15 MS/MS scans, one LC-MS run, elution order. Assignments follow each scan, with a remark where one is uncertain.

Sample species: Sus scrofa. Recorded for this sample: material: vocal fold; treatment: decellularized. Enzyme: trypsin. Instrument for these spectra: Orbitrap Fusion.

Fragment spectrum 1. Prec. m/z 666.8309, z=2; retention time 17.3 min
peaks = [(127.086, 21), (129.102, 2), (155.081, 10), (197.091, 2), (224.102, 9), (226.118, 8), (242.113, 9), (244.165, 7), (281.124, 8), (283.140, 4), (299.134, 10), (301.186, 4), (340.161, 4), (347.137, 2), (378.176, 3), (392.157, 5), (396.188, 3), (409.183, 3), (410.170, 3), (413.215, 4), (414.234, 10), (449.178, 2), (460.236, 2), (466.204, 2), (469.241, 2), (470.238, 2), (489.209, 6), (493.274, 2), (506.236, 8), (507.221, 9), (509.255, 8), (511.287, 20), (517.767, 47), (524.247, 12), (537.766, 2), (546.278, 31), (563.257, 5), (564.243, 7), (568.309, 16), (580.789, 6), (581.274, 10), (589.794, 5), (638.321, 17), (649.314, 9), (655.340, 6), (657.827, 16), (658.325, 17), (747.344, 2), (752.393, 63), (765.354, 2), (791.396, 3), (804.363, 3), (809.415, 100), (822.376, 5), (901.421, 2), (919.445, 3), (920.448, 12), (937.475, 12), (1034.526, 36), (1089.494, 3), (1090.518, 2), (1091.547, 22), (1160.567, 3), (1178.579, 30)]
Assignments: y2 +PK at 244.165 | y3 +G at 301.186 | y4 +P(ox) at 414.234 | y5 +P at 511.287 | y6 +G at 568.309 | y7 +S at 655.340 | y8 +P at 752.393 | y9 +G at 809.415 | y10 +Q at 937.475 | y10++ at 469.241 | y11 +P at 1034.526 | y11++ at 517.767 | y12 +G at 1091.547 | y12++ at 546.278 | y13 +S at 1178.579 | y13++ at 589.794 | y14++ +P at 638.321 | b2 +GP at 155.081 | b3 +S at 242.113 | b4 +G at 299.134 | b5 +P at 396.188 | b6 +Q at 524.247 | b7 +G at 581.274 | b9 +PS at 765.354 | b10 +G at 822.376 | b13 +PP(ox)G at 1089.494 | y1-H2O at 129.102 | y10-NH3 at 920.448 | y10-H2O++ at 460.236 | y11-NH3++ at 509.255 | y12-NH3++ at 537.766 | y13-H2O at 1160.567 | y13-H2O++ at 580.789 | b3-H2O at 224.102 | b4-H2O at 281.124 | b5-H2O at 378.176 | b6-H2O at 506.236 | b6-NH3 at 507.221 | b7-H2O at 563.257 | b7-NH3 at 564.243 | b9-H2O at 747.344 | b10-H2O at 804.363 | b11-H2O at 901.421 | a2 at 127.086 | parent-H2O++ at 657.827 | internal PQ at 226.118 | internal GPQ at 283.140 | internal GPQG at 340.161 | parent-H2O++ isotope at 658.325
Possible identities:
#1 GPSGPQGPSGPP(ox)GPK, probability 90%
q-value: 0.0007

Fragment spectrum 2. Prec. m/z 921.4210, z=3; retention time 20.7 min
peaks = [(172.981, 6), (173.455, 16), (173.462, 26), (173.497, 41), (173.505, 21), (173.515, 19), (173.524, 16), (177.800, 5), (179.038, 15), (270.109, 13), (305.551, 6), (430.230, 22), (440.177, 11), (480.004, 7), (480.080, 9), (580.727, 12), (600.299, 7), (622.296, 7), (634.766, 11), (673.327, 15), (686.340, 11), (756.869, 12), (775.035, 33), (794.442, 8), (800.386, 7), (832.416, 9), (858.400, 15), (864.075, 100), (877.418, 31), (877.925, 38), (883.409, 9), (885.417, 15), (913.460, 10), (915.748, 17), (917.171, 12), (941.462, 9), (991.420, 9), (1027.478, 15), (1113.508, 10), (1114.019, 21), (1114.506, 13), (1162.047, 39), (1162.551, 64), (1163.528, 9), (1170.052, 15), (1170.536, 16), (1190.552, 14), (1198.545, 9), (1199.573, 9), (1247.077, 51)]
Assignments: y4 at 430.230 | y7 +AGQ at 686.340 | y9 +GD at 858.400 | y13++ at 622.296 | y16++ +P(ox)GV at 756.869 | y17++ +S at 800.386 | y19++ +PG at 877.418 | y21++ +GA at 941.462 | y25++ at 1113.508 | y26++ +P at 1162.047 | y27++ +G at 1190.552 | y28++ +P(ox) at 1247.077 | y29+++ +P at 864.075 | b3 +DGP at 270.109 | b5 +P(ox)G at 440.177 | b12-H2O at 991.420 | parent-NH3+++ at 915.748 | y19++ isotope at 877.925 | y25++ isotope at 1114.019 | y26++ isotope at 1162.551
Possible identities:
#1 DGPP(ox)GPP(ox)GSSGAPGSP(ox)GVSGP(ox)KGDAGQPGEK, probability 30%
#2 DGPP(ox)GPPGSSGAP(ox)GSP(ox)GVSGP(ox)KGDAGQPGEK, probability 5%
#3 other, probability 65%
The fragments leave the site open.

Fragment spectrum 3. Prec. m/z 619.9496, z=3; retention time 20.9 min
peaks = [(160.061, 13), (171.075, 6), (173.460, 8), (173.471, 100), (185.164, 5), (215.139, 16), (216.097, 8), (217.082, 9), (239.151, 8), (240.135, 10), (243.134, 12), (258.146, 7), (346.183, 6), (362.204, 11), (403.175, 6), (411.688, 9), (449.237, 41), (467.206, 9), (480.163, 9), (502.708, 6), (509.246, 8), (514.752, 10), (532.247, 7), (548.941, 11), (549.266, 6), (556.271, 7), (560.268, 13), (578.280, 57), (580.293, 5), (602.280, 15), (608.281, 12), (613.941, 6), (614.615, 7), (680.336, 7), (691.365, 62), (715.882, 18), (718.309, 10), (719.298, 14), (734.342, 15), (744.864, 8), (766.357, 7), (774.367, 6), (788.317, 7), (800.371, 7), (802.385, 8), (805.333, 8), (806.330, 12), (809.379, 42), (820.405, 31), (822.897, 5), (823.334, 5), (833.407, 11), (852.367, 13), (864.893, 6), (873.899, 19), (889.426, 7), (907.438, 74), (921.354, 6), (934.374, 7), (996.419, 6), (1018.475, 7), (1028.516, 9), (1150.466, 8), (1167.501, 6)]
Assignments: nothing assigned
Possible identities: no reliable match

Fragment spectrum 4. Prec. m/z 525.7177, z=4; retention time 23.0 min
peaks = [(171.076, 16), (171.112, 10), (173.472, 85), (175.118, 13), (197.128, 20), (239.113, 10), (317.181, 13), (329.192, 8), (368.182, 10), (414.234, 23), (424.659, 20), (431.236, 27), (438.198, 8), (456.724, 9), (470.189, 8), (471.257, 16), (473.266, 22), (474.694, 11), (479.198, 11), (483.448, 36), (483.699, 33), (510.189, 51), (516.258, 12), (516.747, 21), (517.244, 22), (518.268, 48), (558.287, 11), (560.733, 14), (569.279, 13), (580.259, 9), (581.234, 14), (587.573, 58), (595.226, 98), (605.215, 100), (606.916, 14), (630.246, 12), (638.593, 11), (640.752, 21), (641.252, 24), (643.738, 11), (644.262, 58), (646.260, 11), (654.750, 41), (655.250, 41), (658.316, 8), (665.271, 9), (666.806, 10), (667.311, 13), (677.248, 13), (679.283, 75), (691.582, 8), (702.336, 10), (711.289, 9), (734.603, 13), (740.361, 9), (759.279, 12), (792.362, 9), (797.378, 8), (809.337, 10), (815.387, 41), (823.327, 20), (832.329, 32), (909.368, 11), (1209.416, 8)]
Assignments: y1 +R at 175.118 | y4 +GAQ at 431.236 | y5 +S at 518.268 | y6 +C(cm) at 679.283 | y7 +I at 792.362 | b2 +TH at 239.113 | b11 at 1209.416 | b11++ at 605.215 | b12++ +V at 654.750 | b13++ +I at 711.289 | b12++ isotope at 655.250
Possible identities:
#1 THN(deam)C(cm)GHQEDAGVIC(cm)SGAQR, probability 70%
#2 THNC(cm)GHQ(deam)EDAGVIC(cm)SGAQR, probability 10%
#3 other, probability 20%
The fragments leave the site open.

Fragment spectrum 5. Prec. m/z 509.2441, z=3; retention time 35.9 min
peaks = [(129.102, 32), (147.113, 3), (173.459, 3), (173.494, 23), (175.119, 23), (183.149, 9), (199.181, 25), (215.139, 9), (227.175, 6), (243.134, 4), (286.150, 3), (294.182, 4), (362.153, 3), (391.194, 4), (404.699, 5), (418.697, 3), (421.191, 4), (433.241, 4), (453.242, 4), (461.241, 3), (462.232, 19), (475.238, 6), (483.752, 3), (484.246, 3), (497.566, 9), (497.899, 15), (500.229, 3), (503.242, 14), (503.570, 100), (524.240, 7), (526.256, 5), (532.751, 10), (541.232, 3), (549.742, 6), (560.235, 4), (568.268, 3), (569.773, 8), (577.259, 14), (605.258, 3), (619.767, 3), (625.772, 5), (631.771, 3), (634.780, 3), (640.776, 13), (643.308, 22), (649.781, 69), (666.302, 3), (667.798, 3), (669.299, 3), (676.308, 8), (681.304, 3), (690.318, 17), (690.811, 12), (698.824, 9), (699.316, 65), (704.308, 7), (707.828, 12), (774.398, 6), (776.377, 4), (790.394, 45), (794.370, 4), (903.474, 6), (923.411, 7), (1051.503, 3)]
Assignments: y1 +R at 175.119 | y3 +SE at 391.194 | y4 +A at 462.232 | y5 +D at 577.259 | y9++ at 549.742 | y11++ +AE at 649.781 | y12++ +V at 699.316 | b6++ at 362.153 | b7++ +L at 418.697 | b8++ +L at 475.238 | b9++ +D at 532.751 | b10++ +A at 568.268 | b12++ +SE at 676.308 | y2-H2O at 286.150 | y5-NH3 at 560.235 | y9-NH3++ at 541.232 | y10-H2O++ at 605.258 | y11-H2O++ at 640.776 | b9-NH3++ at 524.240 | b12-NH3++ at 667.798 | parent-H2O+++ at 503.242 | parent-NH3+++ at 503.570 | internal LL-CO at 199.181 | internal LL at 227.175
Possible identities:
#1 KVAEQELLDASER with a calcium ion in place of two protons (+37.947 Da) (unlocalised), probability 90%

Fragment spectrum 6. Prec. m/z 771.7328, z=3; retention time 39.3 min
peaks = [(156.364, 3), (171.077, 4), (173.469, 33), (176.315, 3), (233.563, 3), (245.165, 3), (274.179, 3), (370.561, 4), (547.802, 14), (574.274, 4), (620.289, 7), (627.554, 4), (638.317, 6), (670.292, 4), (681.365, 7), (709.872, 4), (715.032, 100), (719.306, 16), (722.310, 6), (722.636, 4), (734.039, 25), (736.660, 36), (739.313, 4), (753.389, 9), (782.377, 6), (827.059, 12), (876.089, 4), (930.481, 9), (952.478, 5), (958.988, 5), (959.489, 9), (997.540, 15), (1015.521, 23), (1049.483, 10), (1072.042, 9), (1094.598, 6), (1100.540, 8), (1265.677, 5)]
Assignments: y10 at 997.540 | y11 +P at 1094.598 | y11++ at 547.802 | y14++ +PP(ox)G at 681.365 | y15++ +G at 709.872 | y16++ +S at 753.389 | y20++ at 930.481 | y21++ +G at 958.988 | y22++ +P(ox) at 1015.521 | y23++ +P(ox) at 1072.042 | y23+++ at 715.032 | y24++ +G at 1100.540 | y24+++ at 734.039 | b7 at 638.317 | b11 at 952.478 | y21++ isotope at 959.489
Possible identities:
#1 IGP(ox)P(ox)GPSGISGPP(ox)GPP(ox)GPAGKEGLR, probability 35%
#2 other, probability 65%

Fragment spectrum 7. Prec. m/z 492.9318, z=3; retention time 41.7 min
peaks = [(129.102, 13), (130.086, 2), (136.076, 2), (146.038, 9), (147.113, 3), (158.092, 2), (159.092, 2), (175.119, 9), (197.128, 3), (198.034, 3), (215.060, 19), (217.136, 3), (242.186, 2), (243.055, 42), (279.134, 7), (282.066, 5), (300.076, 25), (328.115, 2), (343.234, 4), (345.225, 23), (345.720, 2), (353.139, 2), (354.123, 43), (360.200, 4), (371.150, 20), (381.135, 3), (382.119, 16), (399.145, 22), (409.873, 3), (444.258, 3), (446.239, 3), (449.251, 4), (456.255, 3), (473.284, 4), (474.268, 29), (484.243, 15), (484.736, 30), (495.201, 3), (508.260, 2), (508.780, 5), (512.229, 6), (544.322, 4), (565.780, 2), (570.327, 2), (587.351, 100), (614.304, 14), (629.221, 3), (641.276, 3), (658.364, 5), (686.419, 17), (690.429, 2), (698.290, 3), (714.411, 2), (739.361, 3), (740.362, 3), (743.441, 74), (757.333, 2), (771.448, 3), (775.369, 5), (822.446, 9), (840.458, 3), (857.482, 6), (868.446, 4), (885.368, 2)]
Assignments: y1 +R at 175.119 | y3 +NA at 360.200 | y4 +L at 473.284 | y5 +A at 544.322 | y6 +N at 658.364 | y7 +L at 771.448 | y1-NH3 at 158.092 | y4-NH3 at 456.255
Possible identities:
#1 KK(cm)DFELNALNAR, probability 35%
#2 other, probability 65%

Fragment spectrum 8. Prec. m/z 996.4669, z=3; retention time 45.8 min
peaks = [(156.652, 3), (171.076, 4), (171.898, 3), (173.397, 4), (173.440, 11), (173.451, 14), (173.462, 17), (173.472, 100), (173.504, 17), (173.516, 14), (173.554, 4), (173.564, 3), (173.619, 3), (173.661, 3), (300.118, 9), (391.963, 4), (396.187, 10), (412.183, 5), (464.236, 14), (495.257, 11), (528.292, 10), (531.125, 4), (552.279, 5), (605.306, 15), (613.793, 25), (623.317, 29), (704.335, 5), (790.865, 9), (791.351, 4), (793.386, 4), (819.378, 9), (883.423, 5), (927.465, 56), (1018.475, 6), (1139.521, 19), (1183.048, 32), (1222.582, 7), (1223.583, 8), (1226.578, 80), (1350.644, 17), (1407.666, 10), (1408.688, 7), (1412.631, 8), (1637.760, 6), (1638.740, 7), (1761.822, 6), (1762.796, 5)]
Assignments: y6 at 528.292 | y10 at 927.465 | y10++ at 464.236 | y13 +P(ox)GE at 1226.578 | y13++ at 613.793 | y15 +GE at 1412.631 | y17++ +PA at 790.865 | y18 +G at 1637.760 | y18++ at 819.378 | y25++ at 1183.048 | b5 at 396.187 | b6 +V at 495.257 | b7 +G at 552.279 | b8 +A at 623.317 | b10 +P(ox)G at 793.386 | b14 at 1222.582 | b15 +Q at 1350.644 | b16 +G at 1407.666 | b20 at 1761.822 | b8-H2O at 605.306 | internal P(ox)G at 171.076 | internal GEP(ox) at 300.118 | b14 isotope at 1223.583
Possible identities:
#1 GPP(ox)GAVGAP(ox)GPQGFQGPAGEP(ox)GEP(ox)GQTGPAGAR, probability 30%
#2 GP(ox)PGAVGAP(ox)GPQGFQGPAGEP(ox)GEP(ox)GQTGPAGAR, probability 5%
#3 other, probability 65%
The fragments leave the site open.

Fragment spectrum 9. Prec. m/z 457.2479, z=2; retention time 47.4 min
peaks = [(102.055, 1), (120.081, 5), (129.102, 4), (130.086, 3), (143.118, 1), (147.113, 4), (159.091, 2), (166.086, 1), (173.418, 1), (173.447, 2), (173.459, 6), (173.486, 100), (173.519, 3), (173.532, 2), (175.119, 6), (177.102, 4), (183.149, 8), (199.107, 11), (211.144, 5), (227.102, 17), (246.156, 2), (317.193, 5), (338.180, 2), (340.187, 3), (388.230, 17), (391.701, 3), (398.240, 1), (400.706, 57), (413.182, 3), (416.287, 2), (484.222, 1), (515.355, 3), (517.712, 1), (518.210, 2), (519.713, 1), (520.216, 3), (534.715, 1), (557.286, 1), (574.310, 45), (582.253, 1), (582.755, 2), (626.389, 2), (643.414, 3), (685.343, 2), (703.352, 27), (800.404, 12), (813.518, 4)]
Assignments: y1 +R at 175.119 | y2 +A at 246.156 | y3 +A at 317.193 | y4 +A at 388.230 | y5 +W at 574.310 | y6 +E at 703.352 | y7 +P at 800.404 | y7++ at 400.706 | b2 +LP at 211.144 | b3 +E at 340.187 | y5-NH3 at 557.286 | y6-H2O at 685.343 | y7-H2O++ at 391.701 | a2 at 183.149 | internal PE-CO at 199.107 | internal PE at 227.102 | internal PEW at 413.182 | internal PEWA at 484.222 | immonium E at 102.055 | immonium W at 159.091
Possible identities:
#1 LPEWAAAR, probability 99%
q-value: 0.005

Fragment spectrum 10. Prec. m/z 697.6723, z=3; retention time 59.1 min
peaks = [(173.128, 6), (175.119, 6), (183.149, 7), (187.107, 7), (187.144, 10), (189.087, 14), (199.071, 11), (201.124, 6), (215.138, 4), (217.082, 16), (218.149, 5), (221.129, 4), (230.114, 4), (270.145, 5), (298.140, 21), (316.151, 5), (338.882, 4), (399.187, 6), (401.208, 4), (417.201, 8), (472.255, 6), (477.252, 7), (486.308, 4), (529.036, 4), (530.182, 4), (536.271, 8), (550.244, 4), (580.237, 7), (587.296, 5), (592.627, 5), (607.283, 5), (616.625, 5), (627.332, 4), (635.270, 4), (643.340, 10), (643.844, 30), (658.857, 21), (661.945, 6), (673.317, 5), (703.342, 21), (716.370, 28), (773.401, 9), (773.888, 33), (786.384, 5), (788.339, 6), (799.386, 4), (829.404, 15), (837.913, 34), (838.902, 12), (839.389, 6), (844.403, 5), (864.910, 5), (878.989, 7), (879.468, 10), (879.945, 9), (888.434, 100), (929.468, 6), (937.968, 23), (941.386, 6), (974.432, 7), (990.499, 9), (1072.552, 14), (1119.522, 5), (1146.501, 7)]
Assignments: y2 +AK at 218.149 | y4 +QM at 477.252 | y9 at 990.499 | y12++ +GIR at 658.857 | y13++ +N(deam) at 716.370 | y14++ +D at 773.888 | y15++ +Q at 837.913 | y16++ +T at 888.434 | y16+++ at 592.627 | y17++ +V at 937.968 | b2 +DT at 217.082 | b3 +V at 316.151 | b4 +T at 417.201 | y2-NH3 at 201.124 | y15-NH3++ at 829.404 | y17-NH3++ at 929.468 | b2-H2O at 199.071 | b3-H2O at 298.140 | b4-H2O at 399.187 | b15-NH3++ at 799.386 | a2 at 189.087 | internal TQ at 230.114
Possible identities:
#1 DTVTQDN(deam)GIRPSSLEQMAK, probability 98%
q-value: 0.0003

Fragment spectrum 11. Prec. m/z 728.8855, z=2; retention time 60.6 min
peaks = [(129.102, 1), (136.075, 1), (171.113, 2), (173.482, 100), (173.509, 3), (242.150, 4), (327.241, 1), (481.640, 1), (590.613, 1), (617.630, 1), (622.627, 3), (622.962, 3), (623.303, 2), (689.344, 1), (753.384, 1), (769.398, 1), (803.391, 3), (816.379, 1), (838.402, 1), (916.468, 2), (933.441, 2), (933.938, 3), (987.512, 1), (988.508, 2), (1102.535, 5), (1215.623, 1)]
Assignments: y6 at 689.344 | y7 +N at 803.391 | y8 +L at 916.468 | y9 +A at 987.512 | y10 +D at 1102.535 | y11 +I at 1215.623 | b2 +VA at 171.113 | b3 +A at 242.150 | y1-H2O at 129.102 | y9 isotope at 988.508
Possible identities:
#1 VAAIDALNN(deam)GELQK, probability 80%
#2 other, probability 20%

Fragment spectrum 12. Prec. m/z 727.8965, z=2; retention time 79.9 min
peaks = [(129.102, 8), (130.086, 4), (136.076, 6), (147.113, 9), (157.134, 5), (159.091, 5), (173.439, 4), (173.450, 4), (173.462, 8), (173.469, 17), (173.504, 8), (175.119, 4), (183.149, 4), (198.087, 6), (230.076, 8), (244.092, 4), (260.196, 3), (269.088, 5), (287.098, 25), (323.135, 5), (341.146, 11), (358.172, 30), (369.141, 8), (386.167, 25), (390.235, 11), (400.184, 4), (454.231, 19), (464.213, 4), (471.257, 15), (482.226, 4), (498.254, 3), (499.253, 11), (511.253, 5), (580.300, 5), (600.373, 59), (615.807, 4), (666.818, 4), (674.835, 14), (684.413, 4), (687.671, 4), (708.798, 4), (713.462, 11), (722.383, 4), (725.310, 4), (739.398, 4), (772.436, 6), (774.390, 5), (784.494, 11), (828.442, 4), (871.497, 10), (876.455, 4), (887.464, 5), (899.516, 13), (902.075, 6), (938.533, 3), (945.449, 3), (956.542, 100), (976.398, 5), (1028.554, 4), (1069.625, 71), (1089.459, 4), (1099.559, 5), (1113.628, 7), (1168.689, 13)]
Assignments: y1 +K at 147.113 | y4 +TAA at 390.235 | y6 +PI at 600.373 | y7 +I at 713.462 | y8 +A at 784.494 | y9 +D at 899.516 | y10 +G at 956.542 | y11 +L at 1069.625 | y12 +V at 1168.689 | b3 +GN(deam)N at 287.098 | b4 +V at 386.167 | b5 +L at 499.253 | y1-H2O at 129.102 | y1-NH3 at 130.086 | y10-H2O at 938.533 | b3-H2O at 269.088 | b4-NH3 at 369.141 | b5-NH3 at 482.226 | b8-NH3 at 725.310 | a4 at 358.172 | a5 at 471.257 | internal N(deam)N at 230.076 | internal GDA at 244.092
Possible identities:
#1 GN(deam)NVLGDAIPITAAK, probability 90%
#2 GNN(deam)VLGDAIPITAAK, probability 5%
The fragments leave the site open.
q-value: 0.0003

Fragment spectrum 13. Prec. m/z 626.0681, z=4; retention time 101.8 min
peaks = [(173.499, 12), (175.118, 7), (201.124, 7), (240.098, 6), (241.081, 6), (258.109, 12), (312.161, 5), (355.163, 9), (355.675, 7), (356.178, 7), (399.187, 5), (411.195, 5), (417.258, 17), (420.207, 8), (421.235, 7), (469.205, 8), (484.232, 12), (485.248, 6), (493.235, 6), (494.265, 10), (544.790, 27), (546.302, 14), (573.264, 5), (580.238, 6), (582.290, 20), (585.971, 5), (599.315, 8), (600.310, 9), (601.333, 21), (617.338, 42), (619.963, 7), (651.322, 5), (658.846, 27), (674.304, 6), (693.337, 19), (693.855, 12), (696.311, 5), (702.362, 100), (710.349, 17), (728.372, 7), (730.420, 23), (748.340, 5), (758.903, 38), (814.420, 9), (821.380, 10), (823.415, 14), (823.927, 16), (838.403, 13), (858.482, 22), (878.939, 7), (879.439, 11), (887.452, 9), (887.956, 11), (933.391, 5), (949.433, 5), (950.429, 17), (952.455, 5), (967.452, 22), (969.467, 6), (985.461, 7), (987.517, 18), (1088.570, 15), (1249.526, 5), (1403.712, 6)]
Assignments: y1 +R at 175.118 | y4 +GGK at 417.258 | y5 +E at 546.302 | y6 +A at 617.338 | y7 +I at 730.420 | y8 +Q at 858.482 | y9 +E at 987.517 | y9++ at 494.265 | y10 +T at 1088.570 | y10++ at 544.790 | y11++ +L at 601.333 | y12++ +D at 658.846 | y13 +S at 1403.712 | y13++ at 702.362 | y14++ +I at 758.903 | y15++ +E at 823.415 | y16++ +Q at 887.452 | b8 at 985.461 | b8++ at 493.235 | y8-NH3++ at 421.235 | y13-NH3++ at 693.855 | y15-H2O++ at 814.420 | y16-NH3++ at 878.939 | b3-H2O at 355.163 | b4-H2O at 469.205 | b5-H2O at 582.290 | b6-H2O at 710.349 | b6-H2O++ at 355.675 | b7-H2O at 838.403 | b8-H2O at 967.452 | b8-H2O++ at 484.232 | b17-H2O++ at 969.467 | internal IS at 201.124 | internal QE-H2O at 240.098 | internal QE at 258.109 | y16-NH3++ isotope at 879.439 | y16++ isotope at 887.956
Possible identities:
#1 EN(deam)KNLQQEISDLTEQIAEGGKR, probability 70%
#2 ENKN(deam)LQQEISDLTEQIAEGGKR, probability 20%
#3 ENKNLQ(deam)QEISDLTEQIAEGGKR, probability 5%
The fragments leave the site open.

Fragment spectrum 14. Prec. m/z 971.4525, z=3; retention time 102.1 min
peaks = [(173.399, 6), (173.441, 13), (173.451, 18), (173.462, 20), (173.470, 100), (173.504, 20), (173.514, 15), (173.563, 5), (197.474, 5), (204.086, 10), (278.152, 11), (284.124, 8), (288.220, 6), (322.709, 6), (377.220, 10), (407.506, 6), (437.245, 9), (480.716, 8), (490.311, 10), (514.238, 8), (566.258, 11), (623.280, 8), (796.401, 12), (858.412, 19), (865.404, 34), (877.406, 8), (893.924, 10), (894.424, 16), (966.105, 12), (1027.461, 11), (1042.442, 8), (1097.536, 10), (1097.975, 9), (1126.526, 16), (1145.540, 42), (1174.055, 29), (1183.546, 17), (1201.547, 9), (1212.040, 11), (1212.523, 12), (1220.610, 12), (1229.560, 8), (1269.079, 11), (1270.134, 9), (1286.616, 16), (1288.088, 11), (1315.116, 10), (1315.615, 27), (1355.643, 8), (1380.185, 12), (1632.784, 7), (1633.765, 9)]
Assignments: y2 +MK at 278.152 | y3 +V at 377.220 | y4 +I at 490.311 | y15++ at 865.404 | y16++ +G at 893.924 | y21++ at 1145.540 | y22++ +G at 1174.055 | y24++ +PQ at 1286.616 | y25++ +G at 1315.116 | b3 +GPE at 284.124 | b6 +GPQ at 566.258 | b7 +G at 623.280 | b11 at 1027.461 | b11++ at 514.238 | b12 +V at 1126.526 | b13 +G at 1183.546 | b22++ at 1097.975 | b24++ +LD at 1212.040 | y23-NH3++ at 1229.560 | y16++ isotope at 894.424 | y25++ isotope at 1315.615
Possible identities:
#1 GPEGPQGPP(ox)GHVGPP(ox)GPDEC(cm)EILDIVMK, probability 30%
#2 other, probability 70%

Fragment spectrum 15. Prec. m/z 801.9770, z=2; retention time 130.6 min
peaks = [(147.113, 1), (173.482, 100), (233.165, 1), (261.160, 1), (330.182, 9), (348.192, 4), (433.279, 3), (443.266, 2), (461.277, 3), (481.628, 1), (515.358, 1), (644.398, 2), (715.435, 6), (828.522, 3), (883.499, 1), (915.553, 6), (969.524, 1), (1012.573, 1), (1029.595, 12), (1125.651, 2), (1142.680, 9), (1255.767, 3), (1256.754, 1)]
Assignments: y1 +K at 147.113 | y4 +K(fo)VI at 515.358 | y5 +E at 644.398 | y6 +A at 715.435 | y7 +I at 828.522 | y8 +S at 915.553 | y9 +N at 1029.595 | y10 +L at 1142.680 | y11 +L at 1255.767 | b3 +LSF at 348.192 | b4 +L at 461.277 | y9-NH3 at 1012.573 | y10-NH3 at 1125.651 | b3-H2O at 330.182 | b4-H2O at 443.266 | a4 at 433.279
Possible identities:
#1 LSFLLNSIAEK(fo)VIK, probability 90%
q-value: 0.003